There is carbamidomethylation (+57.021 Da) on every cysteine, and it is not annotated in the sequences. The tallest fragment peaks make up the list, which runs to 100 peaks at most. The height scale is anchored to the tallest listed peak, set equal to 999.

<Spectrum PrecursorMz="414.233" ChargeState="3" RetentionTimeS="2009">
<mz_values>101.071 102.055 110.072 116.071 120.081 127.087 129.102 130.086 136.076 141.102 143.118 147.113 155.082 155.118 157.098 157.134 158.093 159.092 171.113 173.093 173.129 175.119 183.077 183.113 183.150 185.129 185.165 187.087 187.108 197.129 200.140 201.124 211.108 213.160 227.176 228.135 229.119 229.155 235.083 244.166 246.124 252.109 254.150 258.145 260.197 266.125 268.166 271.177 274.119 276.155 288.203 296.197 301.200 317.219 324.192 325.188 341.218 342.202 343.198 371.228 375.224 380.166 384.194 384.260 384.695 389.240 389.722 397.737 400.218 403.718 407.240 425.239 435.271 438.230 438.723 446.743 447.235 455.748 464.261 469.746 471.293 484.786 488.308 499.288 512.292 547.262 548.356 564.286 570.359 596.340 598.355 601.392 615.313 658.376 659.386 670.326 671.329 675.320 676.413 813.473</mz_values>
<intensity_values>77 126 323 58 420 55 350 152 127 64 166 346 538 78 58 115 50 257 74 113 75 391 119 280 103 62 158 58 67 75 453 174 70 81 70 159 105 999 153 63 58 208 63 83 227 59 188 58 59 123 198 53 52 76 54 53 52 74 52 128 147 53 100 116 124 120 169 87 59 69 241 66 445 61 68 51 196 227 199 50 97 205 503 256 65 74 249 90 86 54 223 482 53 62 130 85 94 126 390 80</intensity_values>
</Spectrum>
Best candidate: EALNHQLFIR
Match confidence: 0.99
PTMs: none
Monoisotopic mass: 1239.6724 Da
Matched intensity: 27%
Bond coverage: 7 of 9
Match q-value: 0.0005
From protein: Spectrin beta chain (LOC116290061, A0A6P8HCV3)
Residues: 1212-1221
Measured neutral mass: 1239.677 Da
Cleavage: one end was not made by the enzyme
Matched peaks: 175.119 -> y1 | 288.203 -> y2 | 435.271 -> y3 | 548.356 -> y4 | 676.413 -> y5 | 813.473 -> y6 | 407.240 -> y6^2+ | 464.261 -> y7^2+ | 158.093 -> y1-NH3 | 271.177 -> y2-NH3 | 659.386 -> y5-NH3 | 455.748 -> y7-NH3^2+ | 512.292 -> y8-NH3^2+ | 183.077 -> b2-H2O | 547.262 -> b5-H2O | 675.320 -> b6-H2O | 102.055 -> a1 | 173.093 -> a2 | 380.166 -> NHQ internal | 101.071 -> imm. Q | 110.072 -> imm. H | 120.081 -> imm. F

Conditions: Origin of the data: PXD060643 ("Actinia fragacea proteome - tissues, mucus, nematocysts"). Sample: Actinia fragacea. The protein sample was treated with trypsin for digestion. The instrument in this experiment was Q Exactive HF; ions were fragmented by HCD.